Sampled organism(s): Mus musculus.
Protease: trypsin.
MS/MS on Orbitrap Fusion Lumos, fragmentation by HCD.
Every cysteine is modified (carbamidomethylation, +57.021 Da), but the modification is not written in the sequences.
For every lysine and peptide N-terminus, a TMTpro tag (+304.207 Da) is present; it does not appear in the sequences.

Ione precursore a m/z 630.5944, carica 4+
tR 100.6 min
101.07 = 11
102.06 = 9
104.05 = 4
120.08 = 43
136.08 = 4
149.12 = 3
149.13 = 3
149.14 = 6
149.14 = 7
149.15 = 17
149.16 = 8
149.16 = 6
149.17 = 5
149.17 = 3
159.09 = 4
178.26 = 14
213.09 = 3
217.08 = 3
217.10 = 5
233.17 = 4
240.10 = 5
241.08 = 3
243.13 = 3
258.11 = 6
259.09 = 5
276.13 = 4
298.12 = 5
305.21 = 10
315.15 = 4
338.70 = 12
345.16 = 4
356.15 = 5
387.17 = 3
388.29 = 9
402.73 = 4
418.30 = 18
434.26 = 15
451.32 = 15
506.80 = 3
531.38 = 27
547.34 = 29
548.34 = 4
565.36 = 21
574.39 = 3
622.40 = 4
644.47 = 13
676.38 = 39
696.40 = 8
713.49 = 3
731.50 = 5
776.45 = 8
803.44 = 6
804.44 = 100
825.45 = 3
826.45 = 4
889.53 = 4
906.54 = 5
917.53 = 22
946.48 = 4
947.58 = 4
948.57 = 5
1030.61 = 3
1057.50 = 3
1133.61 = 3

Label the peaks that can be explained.
- Imm-Q, 101.07
- Imm-E, 102.06
- Imm-M, 104.05
- Imm-F, 120.08
- tag ion, 305.21
- b1, 418.30
- y1, 451.32
- b2, 531.38
- y2-NH3, 548.34
- y2, 565.36
- b3, 644.47
- y3, 696.40
- b4-H2O, 713.49
- b4, 731.50
- y4, 825.45
- b6, 947.58
- b6 iso1, 948.57
- b7-H2O, 1030.61

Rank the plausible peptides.
LILSTDTLEEFQEMNK (confidence 99%)

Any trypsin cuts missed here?
No site was missed.

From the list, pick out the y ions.
y1, y2, y3 and y4.

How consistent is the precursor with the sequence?
Calc. m/z 630.5944, error 0.0 ppm.

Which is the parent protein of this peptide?
Ubiquinol-cytochrome c reductase complex assembly factor 2 (Uqcc2, Q9CQY6), residues 90 to 105.